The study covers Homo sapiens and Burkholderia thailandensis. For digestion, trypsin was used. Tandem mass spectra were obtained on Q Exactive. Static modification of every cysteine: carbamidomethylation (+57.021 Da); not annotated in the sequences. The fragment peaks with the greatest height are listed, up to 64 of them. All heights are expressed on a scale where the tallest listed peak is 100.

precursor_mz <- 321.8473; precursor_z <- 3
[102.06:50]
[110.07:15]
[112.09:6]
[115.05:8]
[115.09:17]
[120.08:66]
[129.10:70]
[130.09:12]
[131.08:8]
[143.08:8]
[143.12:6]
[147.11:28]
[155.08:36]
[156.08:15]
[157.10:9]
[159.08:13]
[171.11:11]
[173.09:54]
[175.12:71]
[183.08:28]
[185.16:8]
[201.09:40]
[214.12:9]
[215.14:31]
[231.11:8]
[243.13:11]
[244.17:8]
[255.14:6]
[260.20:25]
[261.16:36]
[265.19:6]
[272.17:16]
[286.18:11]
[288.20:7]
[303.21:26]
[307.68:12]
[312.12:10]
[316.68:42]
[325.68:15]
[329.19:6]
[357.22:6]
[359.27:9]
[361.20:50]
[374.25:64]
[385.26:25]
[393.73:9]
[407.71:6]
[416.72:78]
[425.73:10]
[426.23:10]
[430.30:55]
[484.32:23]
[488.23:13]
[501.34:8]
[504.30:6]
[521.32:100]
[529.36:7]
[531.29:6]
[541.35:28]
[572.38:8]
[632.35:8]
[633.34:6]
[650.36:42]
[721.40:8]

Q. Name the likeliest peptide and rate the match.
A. LEAEFAKR
Chance of being right: 99%

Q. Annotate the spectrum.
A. 175.12 -> y1 | 303.21 -> y2 | 374.25 -> y3 | 521.32 -> y4 | 261.16 -> y4++ | 650.36 -> y5 | 325.68 -> y5++ | 721.40 -> y6 | 361.20 -> y6++ | 425.73 -> y7++ | 243.13 -> b2 | 286.18 -> y2-NH3 | 357.22 -> y3-NH3 | 504.30 -> y4-NH3 | 632.35 -> y5-H2O | 316.68 -> y5-H2O++ | 416.72 -> y7-H2O++ | 215.14 -> a2 | 173.09 -> internal EA-CO | 183.08 -> internal EA-H2O | 201.09 -> internal EA | 102.06 -> imm E | 112.09 -> imm R-NH3 | 120.08 -> imm F | 426.23 -> y7++ isotope